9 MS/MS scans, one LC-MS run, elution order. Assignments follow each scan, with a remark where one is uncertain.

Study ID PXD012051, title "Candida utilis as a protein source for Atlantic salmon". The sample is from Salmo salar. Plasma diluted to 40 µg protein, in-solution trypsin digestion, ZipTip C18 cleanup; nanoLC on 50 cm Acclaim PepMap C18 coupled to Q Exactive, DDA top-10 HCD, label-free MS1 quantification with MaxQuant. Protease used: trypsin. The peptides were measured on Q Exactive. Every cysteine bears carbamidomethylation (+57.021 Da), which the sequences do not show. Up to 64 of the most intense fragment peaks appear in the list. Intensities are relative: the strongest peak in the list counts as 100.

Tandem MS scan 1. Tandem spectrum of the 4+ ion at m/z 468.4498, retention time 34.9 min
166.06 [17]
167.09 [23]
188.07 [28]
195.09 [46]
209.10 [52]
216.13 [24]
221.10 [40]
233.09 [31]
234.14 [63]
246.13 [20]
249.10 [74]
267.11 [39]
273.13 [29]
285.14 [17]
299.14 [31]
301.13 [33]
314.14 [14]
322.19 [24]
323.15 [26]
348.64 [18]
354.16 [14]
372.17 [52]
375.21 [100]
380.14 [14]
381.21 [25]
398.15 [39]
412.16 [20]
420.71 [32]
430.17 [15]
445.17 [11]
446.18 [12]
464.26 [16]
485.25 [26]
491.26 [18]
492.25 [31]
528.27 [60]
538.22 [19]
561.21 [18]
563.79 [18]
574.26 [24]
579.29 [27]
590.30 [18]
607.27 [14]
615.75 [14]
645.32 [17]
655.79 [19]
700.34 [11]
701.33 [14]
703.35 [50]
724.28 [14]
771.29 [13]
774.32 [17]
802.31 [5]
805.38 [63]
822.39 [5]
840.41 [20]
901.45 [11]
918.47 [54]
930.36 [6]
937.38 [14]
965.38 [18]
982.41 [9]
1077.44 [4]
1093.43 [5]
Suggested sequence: MEHYYCFHGHQFSK
Probability: 99%
Not ruled out: none in contention
PTMs: only the fixed ones
Calculated monoisotopic mass: 1869.7715 Da
Residues the ladder does not order: M1-H3, C6-F7, G9-Q11, S13-K14
Fragment ions:
166.06 [17] "unassigned"
167.09 [23] "unassigned"
188.07 [28] "unassigned"
195.09 [46] "unassigned"
209.10 [52] "unassigned"
216.13 [24] "y2-H2O"
221.10 [40] "unassigned"
233.09 [31] "a2"
234.14 [63] "y2"
246.13 [20] "y4-H2O^2"
249.10 [74] "unassigned"
267.11 [39] "unassigned"
273.13 [29] "unassigned"
285.14 [17] "unassigned"
299.14 [31] "unassigned"
301.13 [33] "unassigned"
314.14 [14] "unassigned"
322.19 [24] "unassigned"
323.15 [26] "GHQ internal"
348.64 [18] "unassigned"
354.16 [14] "unassigned"
372.17 [52] "unassigned"
375.21 [100] "unassigned"
380.14 [14] "b3-H2O"
381.21 [25] "y3"
398.15 [39] "b3"
412.16 [20] "EHY-H2O internal"
420.71 [32] "y7^2"
430.17 [15] "EHY internal"
445.17 [11] "CFH internal"
446.18 [12] "unassigned"
464.26 [16] "unassigned"
485.25 [26] "unassigned"
491.26 [18] "y4-H2O"
492.25 [31] "y4-NH3"
528.27 [60] "unassigned"
538.22 [19] "unassigned"
561.21 [18] "b4"
563.79 [18] "unassigned"
574.26 [24] "y9^2"
579.29 [27] "unassigned"
590.30 [18] "unassigned"
607.27 [14] "unassigned"
615.75 [14] "unassigned"
645.32 [17] "unassigned"
655.79 [19] "y10^2"
700.34 [11] "unassigned"
701.33 [14] "unassigned"
703.35 [50] "y6"
724.28 [14] "b5"
771.29 [13] "unassigned"
774.32 [17] "unassigned"
802.31 [5] "unassigned"
805.38 [63] "unassigned"
822.39 [5] "y7-H2O"
840.41 [20] "y7"
901.45 [11] "unassigned"
918.47 [54] "unassigned"
930.36 [6] "unassigned"
937.38 [14] "unassigned"
965.38 [18] "unassigned"
982.41 [9] "unassigned"
1077.44 [4] "unassigned"
1093.43 [5] "unassigned"

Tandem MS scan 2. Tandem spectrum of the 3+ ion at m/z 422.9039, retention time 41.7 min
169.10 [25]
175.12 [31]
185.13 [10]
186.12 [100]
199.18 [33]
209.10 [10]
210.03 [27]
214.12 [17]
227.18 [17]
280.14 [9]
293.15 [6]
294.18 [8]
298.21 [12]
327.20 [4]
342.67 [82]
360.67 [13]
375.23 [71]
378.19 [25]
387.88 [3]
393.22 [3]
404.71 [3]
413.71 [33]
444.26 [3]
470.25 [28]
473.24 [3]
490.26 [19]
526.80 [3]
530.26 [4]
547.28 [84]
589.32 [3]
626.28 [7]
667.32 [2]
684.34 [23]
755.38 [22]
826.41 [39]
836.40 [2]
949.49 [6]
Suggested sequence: no reliable match

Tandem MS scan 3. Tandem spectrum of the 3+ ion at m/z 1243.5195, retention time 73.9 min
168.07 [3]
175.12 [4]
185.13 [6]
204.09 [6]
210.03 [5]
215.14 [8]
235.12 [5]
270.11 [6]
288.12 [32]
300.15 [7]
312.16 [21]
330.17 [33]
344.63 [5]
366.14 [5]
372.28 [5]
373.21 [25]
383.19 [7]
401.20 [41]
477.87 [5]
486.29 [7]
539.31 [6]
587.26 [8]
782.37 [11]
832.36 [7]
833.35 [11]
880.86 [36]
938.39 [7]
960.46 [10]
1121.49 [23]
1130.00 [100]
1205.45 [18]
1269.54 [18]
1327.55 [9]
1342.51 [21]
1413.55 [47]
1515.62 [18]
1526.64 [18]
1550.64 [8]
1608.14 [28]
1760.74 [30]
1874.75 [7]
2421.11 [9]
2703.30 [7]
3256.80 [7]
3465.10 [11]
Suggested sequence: LTDAIDATCDDYDPSSIN[Deamidated]PHIAHCCNQSYSMR
Probability: 50%
Not ruled out: none in contention
Fragment ions:
168.07 [3] "unassigned"
175.12 [4] "y1"
185.13 [6] "AI internal"
204.09 [6] "unassigned"
210.03 [5] "unassigned"
215.14 [8] "b2"
235.12 [5] "PH internal"
270.11 [6] "TDA-H2O internal"
288.12 [32] "TDA internal"
300.15 [7] "DAI internal"
312.16 [21] "b3-H2O"
330.17 [33] "b3"
344.63 [5] "unassigned"
366.14 [5] "unassigned"
372.28 [5] "unassigned"
373.21 [25] "a4"
383.19 [7] "b4-H2O"
401.20 [41] "b4"
477.87 [5] "unassigned"
486.29 [7] "unassigned"
539.31 [6] "unassigned"
587.26 [8] "unassigned"
782.37 [11] "unassigned"
832.36 [7] "y13^2"
833.35 [11] "unassigned"
880.86 [36] "y14^2"
938.39 [7] "y15^2"
960.46 [10] "unassigned"
1121.49 [23] "y19-H2O^2"
1130.00 [100] "unassigned"
1205.45 [18] "y9"
1269.54 [18] "y21^2"
1327.55 [9] "unassigned"
1342.51 [21] "y10"
1413.55 [47] "y11"
1515.62 [18] "unassigned"
1526.64 [18] "y12"
1550.64 [8] "unassigned"
1608.14 [28] "y27^2"
1760.74 [30] "y14"
1874.75 [7] "unassigned"
2421.11 [9] "unassigned"
2703.30 [7] "unassigned"
3256.80 [7] "unassigned"
3465.10 [11] "unassigned"

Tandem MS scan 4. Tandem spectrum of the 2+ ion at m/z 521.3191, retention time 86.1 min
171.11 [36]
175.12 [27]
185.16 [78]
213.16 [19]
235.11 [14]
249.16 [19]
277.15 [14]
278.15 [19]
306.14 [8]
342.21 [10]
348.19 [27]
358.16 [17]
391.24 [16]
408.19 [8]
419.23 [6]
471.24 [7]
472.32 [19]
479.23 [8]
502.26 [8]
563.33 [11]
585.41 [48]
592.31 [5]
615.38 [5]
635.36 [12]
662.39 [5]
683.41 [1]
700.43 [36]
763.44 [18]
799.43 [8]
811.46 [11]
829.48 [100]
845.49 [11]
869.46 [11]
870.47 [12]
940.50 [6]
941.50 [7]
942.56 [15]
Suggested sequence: VLDELLLAR
Probability: 70%
Not ruled out: VLEDLLLAR (5%)
Fragment ions, taking the likeliest candidate:
171.11 [36] "unassigned"
175.12 [27] "y1"
185.16 [78] "a2"
213.16 [19] "b2"
235.11 [14] "unassigned"
249.16 [19] "unassigned"
277.15 [14] "unassigned"
278.15 [19] "unassigned"
306.14 [8] "unassigned"
342.21 [10] "y3-NH3"
348.19 [27] "unassigned"
358.16 [17] "LDE internal"
391.24 [16] "unassigned"
408.19 [8] "unassigned"
419.23 [6] "unassigned"
471.24 [7] "LDEL internal"
472.32 [19] "y4"
479.23 [8] "unassigned"
502.26 [8] "unassigned"
563.33 [11] "unassigned"
585.41 [48] "y5"
592.31 [5] "unassigned"
615.38 [5] "unassigned"
635.36 [12] "unassigned"
662.39 [5] "unassigned"
683.41 [1] "unassigned"
700.43 [36] "unassigned"
763.44 [18] "unassigned"
799.43 [8] "unassigned"
811.46 [11] "y7-H2O"
829.48 [100] "y7"
845.49 [11] "unassigned"
869.46 [11] "unassigned"
870.47 [12] "unassigned"
940.50 [6] "unassigned"
941.50 [7] "unassigned"
942.56 [15] "y8"

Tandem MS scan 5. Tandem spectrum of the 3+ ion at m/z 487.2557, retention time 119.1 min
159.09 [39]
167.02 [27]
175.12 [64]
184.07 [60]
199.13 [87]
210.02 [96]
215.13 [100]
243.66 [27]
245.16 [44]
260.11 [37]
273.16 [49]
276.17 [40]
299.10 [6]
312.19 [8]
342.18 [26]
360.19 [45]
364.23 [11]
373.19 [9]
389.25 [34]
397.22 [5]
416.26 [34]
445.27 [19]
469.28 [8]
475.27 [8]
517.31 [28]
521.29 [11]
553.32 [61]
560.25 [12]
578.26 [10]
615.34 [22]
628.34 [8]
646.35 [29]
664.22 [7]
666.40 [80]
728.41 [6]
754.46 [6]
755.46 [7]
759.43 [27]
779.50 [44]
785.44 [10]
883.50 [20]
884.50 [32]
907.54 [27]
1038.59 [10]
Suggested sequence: [Delta:H(2)C(2)]-VFSMSPGLEPLTR
Probability: 90%
Not ruled out: none in contention
PTMs: an acetaldehyde adduct on the N-terminus
Calculated monoisotopic mass: 1458.7541 Da
Residues the ladder does not order: V1-F2, M4-S5, G7-L8
Fragment ions:
159.09 [39] "unassigned"
167.02 [27] "unassigned"
175.12 [64] "y1"
184.07 [60] "unassigned"
199.13 [87] "unassigned"
210.02 [96] "unassigned"
215.13 [100] "unassigned"
243.66 [27] "y4^2"
245.16 [44] "a2"
260.11 [37] "unassigned"
273.16 [49] "b2"
276.17 [40] "y2"
299.10 [6] "unassigned"
312.19 [8] "PLT internal"
342.18 [26] "b3-H2O"
360.19 [45] "b3"
364.23 [11] "unassigned"
373.19 [9] "unassigned"
389.25 [34] "y3"
397.22 [5] "unassigned"
416.26 [34] "unassigned"
445.27 [19] "unassigned"
469.28 [8] "y4-NH3"
475.27 [8] "unassigned"
517.31 [28] "unassigned"
521.29 [11] "unassigned"
553.32 [61] "unassigned"
560.25 [12] "b5-H2O"
578.26 [10] "b5"
615.34 [22] "y5"
628.34 [8] "unassigned"
646.35 [29] "unassigned"
664.22 [7] "unassigned"
666.40 [80] "unassigned"
728.41 [6] "unassigned"
754.46 [6] "unassigned"
755.46 [7] "unassigned"
759.43 [27] "unassigned"
779.50 [44] "unassigned"
785.44 [10] "y7"
883.50 [20] "unassigned"
884.50 [32] "unassigned"
907.54 [27] "unassigned"
1038.59 [10] "unassigned"

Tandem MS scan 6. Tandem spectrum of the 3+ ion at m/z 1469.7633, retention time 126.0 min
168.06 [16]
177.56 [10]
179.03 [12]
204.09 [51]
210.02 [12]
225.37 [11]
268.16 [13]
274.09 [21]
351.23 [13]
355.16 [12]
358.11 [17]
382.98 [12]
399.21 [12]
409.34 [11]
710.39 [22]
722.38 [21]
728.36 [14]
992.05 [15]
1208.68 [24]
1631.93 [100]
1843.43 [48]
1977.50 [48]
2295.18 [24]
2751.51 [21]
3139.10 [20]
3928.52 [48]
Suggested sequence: YYKPGLPFDIMIQVGFQDGSPAHN[Deamidated]VPVQVSLLANPITSHR
Probability: 45%
Not ruled out: none in contention
Fragment ions:
168.06 [16] "unassigned"
177.56 [10] "unassigned"
179.03 [12] "unassigned"
204.09 [51] "unassigned"
210.02 [12] "unassigned"
225.37 [11] "unassigned"
268.16 [13] "PGL internal"
274.09 [21] "unassigned"
351.23 [13] "unassigned"
355.16 [12] "unassigned"
358.11 [17] "unassigned"
382.98 [12] "unassigned"
399.21 [12] "y3"
409.34 [11] "unassigned"
710.39 [22] "y6"
722.38 [21] "b6"
728.36 [14] "unassigned"
992.05 [15] "y18^2"
1208.68 [24] "y11"
1631.93 [100] "y15"
1843.43 [48] "y34^2"
1977.50 [48] "unassigned"
2295.18 [24] "y22"
2751.51 [21] "unassigned"
3139.10 [20] "unassigned"
3928.52 [48] "unassigned"

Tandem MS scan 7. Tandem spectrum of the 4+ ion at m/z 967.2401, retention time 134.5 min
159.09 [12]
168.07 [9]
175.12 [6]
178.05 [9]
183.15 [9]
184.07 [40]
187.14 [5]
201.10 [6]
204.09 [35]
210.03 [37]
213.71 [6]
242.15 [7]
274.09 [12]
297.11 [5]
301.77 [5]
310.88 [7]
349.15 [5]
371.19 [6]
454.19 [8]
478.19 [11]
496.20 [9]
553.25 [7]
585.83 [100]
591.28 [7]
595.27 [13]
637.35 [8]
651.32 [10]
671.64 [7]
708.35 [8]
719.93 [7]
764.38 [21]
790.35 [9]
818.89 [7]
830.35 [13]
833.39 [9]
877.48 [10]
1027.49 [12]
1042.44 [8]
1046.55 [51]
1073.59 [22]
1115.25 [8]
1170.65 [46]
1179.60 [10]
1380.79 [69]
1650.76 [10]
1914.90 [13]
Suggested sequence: IQEMGGTVEFADVGTHQ[Deamidated]LPSGETVPLPPVILAEFER isolated at M+1
Probability: 60%
Not ruled out: IQEMGGTVEFADVGTHQLPSGETVPLPPVILAEFER isolated at M+2 (25%)
Fragment ions, taking the likeliest candidate:
159.09 [12] "unassigned"
168.07 [9] "unassigned"
175.12 [6] "y1"
178.05 [9] "unassigned"
183.15 [9] "unassigned"
184.07 [40] "unassigned"
187.14 [5] "unassigned"
201.10 [6] "unassigned"
204.09 [35] "unassigned"
210.03 [37] "unassigned"
213.71 [6] "unassigned"
242.15 [7] "b2"
274.09 [12] "unassigned"
297.11 [5] "unassigned"
301.77 [5] "unassigned"
310.88 [7] "unassigned"
349.15 [5] "unassigned"
371.19 [6] "b3"
454.19 [8] "unassigned"
478.19 [11] "unassigned"
496.20 [9] "unassigned"
553.25 [7] "unassigned"
585.83 [100] "y10^2"
591.28 [7] "unassigned"
595.27 [13] "unassigned"
637.35 [8] "unassigned"
651.32 [10] "y5"
671.64 [7] "unassigned"
708.35 [8] "unassigned"
719.93 [7] "unassigned"
764.38 [21] "y6"
790.35 [9] "unassigned"
818.89 [7] "unassigned"
830.35 [13] "unassigned"
833.39 [9] "unassigned"
877.48 [10] "y7"
1027.49 [12] "unassigned"
1042.44 [8] "unassigned"
1046.55 [51] "unassigned"
1073.59 [22] "y9"
1115.25 [8] "unassigned"
1170.65 [46] "y10"
1179.60 [10] "unassigned"
1380.79 [69] "y12"
1650.76 [10] "unassigned"
1914.90 [13] "b18"

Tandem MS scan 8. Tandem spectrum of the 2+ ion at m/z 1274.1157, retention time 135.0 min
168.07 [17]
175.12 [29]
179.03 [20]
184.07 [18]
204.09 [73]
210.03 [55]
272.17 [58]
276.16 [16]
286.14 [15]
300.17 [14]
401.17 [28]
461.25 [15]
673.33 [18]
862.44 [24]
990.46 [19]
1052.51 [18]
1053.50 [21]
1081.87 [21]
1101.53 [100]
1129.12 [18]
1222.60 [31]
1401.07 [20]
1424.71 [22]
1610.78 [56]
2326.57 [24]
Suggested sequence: WLAEATYTGEALQYSLTNMIDR isolated at M+1
Probability: 60%
Not ruled out: none in contention
Fragment ions:
168.07 [17] "unassigned"
175.12 [29] "y1"
179.03 [20] "unassigned"
184.07 [18] "unassigned"
204.09 [73] "unassigned"
210.03 [55] "unassigned"
272.17 [58] "a2"
276.16 [16] "unassigned"
286.14 [15] "unassigned"
300.17 [14] "b2"
401.17 [28] "unassigned"
461.25 [15] "unassigned"
673.33 [18] "unassigned"
862.44 [24] "y7"
990.46 [19] "unassigned"
1052.51 [18] "unassigned"
1053.50 [21] "unassigned"
1081.87 [21] "unassigned"
1101.53 [100] "unassigned"
1129.12 [18] "unassigned"
1222.60 [31] "unassigned"
1401.07 [20] "unassigned"
1424.71 [22] "y12"
1610.78 [56] "y14"
2326.57 [24] "unassigned"

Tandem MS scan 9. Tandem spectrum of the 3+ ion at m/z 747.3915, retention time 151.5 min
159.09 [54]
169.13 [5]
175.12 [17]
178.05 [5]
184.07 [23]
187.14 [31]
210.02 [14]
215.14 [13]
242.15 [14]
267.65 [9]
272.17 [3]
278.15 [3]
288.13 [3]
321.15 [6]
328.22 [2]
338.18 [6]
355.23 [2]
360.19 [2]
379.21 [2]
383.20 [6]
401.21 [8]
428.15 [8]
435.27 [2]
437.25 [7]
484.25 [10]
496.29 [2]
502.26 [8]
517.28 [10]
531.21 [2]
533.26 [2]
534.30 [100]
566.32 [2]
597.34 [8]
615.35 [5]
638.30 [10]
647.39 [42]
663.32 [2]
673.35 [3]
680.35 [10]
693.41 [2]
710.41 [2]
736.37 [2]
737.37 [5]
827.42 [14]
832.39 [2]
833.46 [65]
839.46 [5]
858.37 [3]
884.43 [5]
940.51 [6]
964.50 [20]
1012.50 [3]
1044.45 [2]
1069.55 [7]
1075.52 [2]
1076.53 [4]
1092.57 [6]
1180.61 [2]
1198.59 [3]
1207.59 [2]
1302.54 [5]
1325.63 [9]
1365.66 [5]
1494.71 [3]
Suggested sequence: TLWTILEGTDQM[Oxidation]WLPVYR isolated at M+2
Probability: 90%
Not ruled out: none in contention
PTMs: oxidation on M12
Calculated monoisotopic mass: 2237.1191 Da
Residues the ladder does not order: T1-L2, L6-M12
Fragment ions:
159.09 [54] "W immonium"
169.13 [5] "unassigned"
175.12 [17] "y1"
178.05 [5] "unassigned"
184.07 [23] "unassigned"
187.14 [31] "a2"
210.02 [14] "unassigned"
215.14 [13] "b2"
242.15 [14] "unassigned"
267.65 [9] "y4^2"
272.17 [3] "unassigned"
278.15 [3] "unassigned"
288.13 [3] "WT internal"
321.15 [6] "y2-NH3"
328.22 [2] "TIL internal"
338.18 [6] "y2"
355.23 [2] "unassigned"
360.19 [2] "PVY internal"
379.21 [2] "unassigned"
383.20 [6] "b3-H2O"
401.21 [8] "b3"
428.15 [8] "unassigned"
435.27 [2] "unassigned"
437.25 [7] "y3"
484.25 [10] "b4-H2O"
496.29 [2] "WLPV internal"
502.26 [8] "b4"
517.28 [10] "y4-NH3"
531.21 [2] "unassigned"
533.26 [2] "unassigned"
534.30 [100] "y4"
566.32 [2] "unassigned"
597.34 [8] "b5-H2O"
615.35 [5] "b5"
638.30 [10] "unassigned"
647.39 [42] "y5"
663.32 [2] "unassigned"
673.35 [3] "unassigned"
680.35 [10] "unassigned"
693.41 [2] "unassigned"
710.41 [2] "unassigned"
736.37 [2] "unassigned"
737.37 [5] "unassigned"
827.42 [14] "unassigned"
832.39 [2] "unassigned"
833.46 [65] "y6"
839.46 [5] "b7-H2O"
858.37 [3] "unassigned"
884.43 [5] "unassigned"
940.51 [6] "unassigned"
964.50 [20] "unassigned"
1012.50 [3] "y16^2"
1044.45 [2] "unassigned"
1069.55 [7] "unassigned"
1075.52 [2] "unassigned"
1076.53 [4] "unassigned"
1092.57 [6] "unassigned"
1180.61 [2] "unassigned"
1198.59 [3] "unassigned"
1207.59 [2] "unassigned"
1302.54 [5] "unassigned"
1325.63 [9] "unassigned"
1365.66 [5] "unassigned"
1494.71 [3] "unassigned"